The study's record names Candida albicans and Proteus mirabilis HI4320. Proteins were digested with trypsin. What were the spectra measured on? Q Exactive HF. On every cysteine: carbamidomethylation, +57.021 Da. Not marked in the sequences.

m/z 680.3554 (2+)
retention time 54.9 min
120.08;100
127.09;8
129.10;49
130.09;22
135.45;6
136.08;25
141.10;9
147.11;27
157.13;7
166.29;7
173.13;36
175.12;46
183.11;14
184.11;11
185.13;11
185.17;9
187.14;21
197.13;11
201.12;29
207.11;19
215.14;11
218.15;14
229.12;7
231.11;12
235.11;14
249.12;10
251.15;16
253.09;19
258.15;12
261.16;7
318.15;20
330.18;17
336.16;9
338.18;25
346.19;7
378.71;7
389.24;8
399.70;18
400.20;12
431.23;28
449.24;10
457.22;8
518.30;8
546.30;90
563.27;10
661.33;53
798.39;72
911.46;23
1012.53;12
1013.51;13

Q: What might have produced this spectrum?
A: LSFTIHDSGNLR, probability 0.99

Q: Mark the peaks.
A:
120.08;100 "imm. F"
127.09;8 "n/a"
129.10;49 "n/a"
130.09;22 "n/a"
135.45;6 "n/a"
136.08;25 "n/a"
141.10;9 "n/a"
147.11;27 "n/a"
157.13;7 "n/a"
166.29;7 "n/a"
173.13;36 "a_2"
175.12;46 "y_1"
183.11;14 "b_2-H2O"
184.11;11 "n/a"
185.13;11 "n/a"
185.17;9 "n/a"
187.14;21 "int TI-CO"
197.13;11 "int TI-H2O"
201.12;29 "b_2"
207.11;19 "int SF-CO"
215.14;11 "int TI"
218.15;14 "n/a"
229.12;7 "n/a"
231.11;12 "n/a"
235.11;14 "int SF"
249.12;10 "n/a"
251.15;16 "int IH"
253.09;19 "int HD"
258.15;12 "n/a"
261.16;7 "n/a"
318.15;20 "int SFT-H2O"
330.18;17 "b_3-H2O"
336.16;9 "int SFT"
338.18;25 "n/a"
346.19;7 "n/a"
378.71;7 "n/a"
389.24;8 "n/a"
399.70;18 "y_7++"
400.20;12 "n/a"
431.23;28 "b_4-H2O"
449.24;10 "b_4"
457.22;8 "n/a"
518.30;8 "n/a"
546.30;90 "y_5"
563.27;10 "n/a"
661.33;53 "y_6"
798.39;72 "y_7"
911.46;23 "n/a"
1012.53;12 "n/a"
1013.51;13 "n/a"

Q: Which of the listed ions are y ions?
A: y1, y5, y6 and y7.

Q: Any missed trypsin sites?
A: None present.

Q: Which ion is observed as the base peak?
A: m/z: 120.08 | Ion: imm. F | Description: the immonium ion of phenylalanine